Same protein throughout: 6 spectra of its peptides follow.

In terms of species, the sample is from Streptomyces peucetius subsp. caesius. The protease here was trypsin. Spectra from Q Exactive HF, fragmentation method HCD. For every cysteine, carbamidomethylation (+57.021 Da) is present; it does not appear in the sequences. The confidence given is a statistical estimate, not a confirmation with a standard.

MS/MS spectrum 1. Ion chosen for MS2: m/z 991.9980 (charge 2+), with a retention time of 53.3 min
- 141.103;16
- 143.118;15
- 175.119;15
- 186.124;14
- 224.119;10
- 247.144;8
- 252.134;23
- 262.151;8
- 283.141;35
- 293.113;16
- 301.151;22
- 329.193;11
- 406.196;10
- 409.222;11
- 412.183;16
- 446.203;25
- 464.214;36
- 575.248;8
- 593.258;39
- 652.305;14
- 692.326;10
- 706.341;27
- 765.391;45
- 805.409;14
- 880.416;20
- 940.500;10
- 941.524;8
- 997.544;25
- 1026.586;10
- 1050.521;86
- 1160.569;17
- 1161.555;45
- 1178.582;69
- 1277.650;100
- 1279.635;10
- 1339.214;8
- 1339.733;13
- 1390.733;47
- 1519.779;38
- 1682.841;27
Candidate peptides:
#1 DGKYEIVQGLDINEFSR, probability 99%
Marked peaks: 175.119 (y1); 186.124 (internal GK); 262.151 (y2); 283.141 (b3-H2O); 293.113 (internal YE); 301.151 (b3); 406.196 (internal YEI); 409.222 (y3); 446.203 (b4-H2O); 464.214 (b4); 575.248 (b5-H2O); 593.258 (b5); 652.305 (y5); 706.341 (b6); 765.391 (y6); 805.409 (b7); 880.416 (y7); 1050.521 (y9); 1160.569 (y10-H2O); 1161.555 (y10-NH3); 1178.582 (y10); 1277.650 (y11); 1390.733 (y12); 1519.779 (y13); 1682.841 (y14)

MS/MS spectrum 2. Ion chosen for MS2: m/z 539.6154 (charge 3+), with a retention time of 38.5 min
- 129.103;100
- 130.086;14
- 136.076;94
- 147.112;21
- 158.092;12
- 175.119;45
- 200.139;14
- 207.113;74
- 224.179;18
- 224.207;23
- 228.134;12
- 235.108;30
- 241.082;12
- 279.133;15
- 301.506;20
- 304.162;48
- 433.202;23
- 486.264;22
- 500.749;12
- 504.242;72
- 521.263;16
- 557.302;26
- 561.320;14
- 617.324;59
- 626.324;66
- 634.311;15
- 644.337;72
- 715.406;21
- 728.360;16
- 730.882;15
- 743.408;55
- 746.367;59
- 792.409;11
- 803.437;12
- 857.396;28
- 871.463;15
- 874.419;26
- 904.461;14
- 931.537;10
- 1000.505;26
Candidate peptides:
#1 TRIDASVQELAEER, probability 99%
Marked peaks: 158.092 (y1-NH3); 175.119 (y1); 200.139 (internal VQ-CO); 228.134 (internal VQ); 304.162 (y2); 433.202 (y3); 486.264 (b4); 504.242 (y4); 557.302 (b5); 617.324 (y5); 626.324 (b6-H2O); 644.337 (b6); 715.406 (a7); 728.360 (y6-H2O); 743.408 (b7); 746.367 (y6); 857.396 (y7-NH3); 871.463 (b8); 874.419 (y7); 1000.505 (b9)

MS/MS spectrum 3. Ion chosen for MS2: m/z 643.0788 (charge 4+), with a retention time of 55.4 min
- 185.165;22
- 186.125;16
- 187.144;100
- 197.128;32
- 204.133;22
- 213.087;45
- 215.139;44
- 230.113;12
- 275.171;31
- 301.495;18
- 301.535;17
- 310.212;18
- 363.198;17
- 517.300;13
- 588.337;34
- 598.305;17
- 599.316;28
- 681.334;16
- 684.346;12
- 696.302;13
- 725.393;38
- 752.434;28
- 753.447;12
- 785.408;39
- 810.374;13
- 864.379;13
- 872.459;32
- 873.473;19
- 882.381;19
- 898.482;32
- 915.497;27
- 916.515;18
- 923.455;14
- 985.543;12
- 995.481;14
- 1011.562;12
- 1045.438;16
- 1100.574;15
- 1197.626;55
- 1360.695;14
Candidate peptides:
#1 LTIWGNHSATQYPDIFHAEIAGK, probability 99%
Marked peaks: 186.125 (y2-H2O); 187.144 (a2); 197.128 (b2-H2O); 204.133 (y2); 213.087 (internal PD); 215.139 (b2); 230.113 (internal TQ); 275.171 (y3); 310.212 (b3-H2O); 363.198 (y7 2+); 517.300 (y5); 588.337 (y6); 599.316 (y11 2+); 681.334 (internal PDIFHA); 725.393 (y7); 872.459 (y8); 985.543 (y9); 1100.574 (y10); 1197.626 (y11); 1360.695 (y12)

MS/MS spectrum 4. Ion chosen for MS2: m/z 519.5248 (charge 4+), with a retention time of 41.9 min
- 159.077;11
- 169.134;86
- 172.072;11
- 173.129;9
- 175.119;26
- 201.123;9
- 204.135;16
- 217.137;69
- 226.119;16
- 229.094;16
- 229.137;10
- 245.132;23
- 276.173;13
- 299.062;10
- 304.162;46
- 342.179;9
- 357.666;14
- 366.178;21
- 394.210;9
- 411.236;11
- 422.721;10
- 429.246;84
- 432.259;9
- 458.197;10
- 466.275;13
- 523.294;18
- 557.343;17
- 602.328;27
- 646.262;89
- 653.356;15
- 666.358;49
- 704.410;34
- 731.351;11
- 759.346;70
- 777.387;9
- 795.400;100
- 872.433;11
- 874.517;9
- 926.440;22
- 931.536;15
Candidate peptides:
#1 GMERGDLLSANGGIFKPQGK, probability 99%
Marked peaks: 204.135 (y2); 229.094 (internal NGG); 342.179 (internal NGGI); 411.236 (y4-H2O); 429.246 (y4); 458.197 (internal ERGD); 466.275 (y9 2+); 523.294 (y10 2+); 557.343 (y5); 602.328 (y12 2+); 646.262 (b6); 704.410 (y6); 731.351 (a7); 759.346 (b7); 872.433 (b8); 874.517 (y8); 931.536 (y9)

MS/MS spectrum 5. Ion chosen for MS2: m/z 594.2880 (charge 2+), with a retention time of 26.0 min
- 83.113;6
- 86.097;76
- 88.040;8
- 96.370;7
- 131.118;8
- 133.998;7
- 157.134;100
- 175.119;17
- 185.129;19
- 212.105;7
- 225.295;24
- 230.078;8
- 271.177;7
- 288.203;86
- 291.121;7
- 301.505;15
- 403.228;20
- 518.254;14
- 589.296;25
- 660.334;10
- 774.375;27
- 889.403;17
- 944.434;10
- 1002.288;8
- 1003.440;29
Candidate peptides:
#1 AINDNAADDIR, probability 99%
Marked peaks: 86.097 (immonium L/I); 88.040 (immonium D); 157.134 (a2); 175.119 (y1); 185.129 (b2); 230.078 (internal ND); 271.177 (a3); 288.203 (y2); 403.228 (y3); 518.254 (y4); 589.296 (y5); 660.334 (y6); 774.375 (y7); 889.403 (y8); 1003.440 (y9)

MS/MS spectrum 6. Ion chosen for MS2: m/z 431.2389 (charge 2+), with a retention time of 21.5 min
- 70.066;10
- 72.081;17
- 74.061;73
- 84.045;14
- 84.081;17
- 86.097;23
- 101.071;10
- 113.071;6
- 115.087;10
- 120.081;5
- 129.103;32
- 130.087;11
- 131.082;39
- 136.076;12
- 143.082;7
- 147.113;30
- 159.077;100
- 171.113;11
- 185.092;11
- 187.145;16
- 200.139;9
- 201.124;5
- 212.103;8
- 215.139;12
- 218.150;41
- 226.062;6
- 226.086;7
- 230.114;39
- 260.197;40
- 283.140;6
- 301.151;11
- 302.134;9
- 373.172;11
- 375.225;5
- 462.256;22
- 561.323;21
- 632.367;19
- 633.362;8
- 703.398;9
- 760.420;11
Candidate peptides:
#1 TGAAVSDIK, probability 99%
Marked peaks: 72.081 (immonium V); 74.061 (a1); 84.081 (immonium K-NH3); 86.097 (immonium L/I); 115.087 (internal AA-CO); 129.103 (y1-H2O); 130.087 (y1-NH3); 131.082 (a2); 143.082 (internal AA); 147.113 (y1); 159.077 (b2); 171.113 (internal AV); 212.103 (b3-H2O); 230.114 (b3); 260.197 (y2); 283.140 (b4-H2O); 301.151 (b4); 302.134 (internal VSD); 373.172 (internal AVSD); 375.225 (y3); 462.256 (y4); 561.323 (y5); 632.367 (y6); 703.398 (y7); 760.420 (y8)

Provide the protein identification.
Malate dehydrogenase (mdh, A0ABY6IAB7).

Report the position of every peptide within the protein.
GMERGDLLSANGGIFKPQGK (96-115), AINDNAADDIR (116-126), TGAAVSDIK (172-180), LTIWGNHSATQYPDIFHAEIAGK (182-204), DGKYEIVQGLDINEFSR (290-306), TRIDASVQELAEER (307-320).

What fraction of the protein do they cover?
94 of its 329 residues (29%).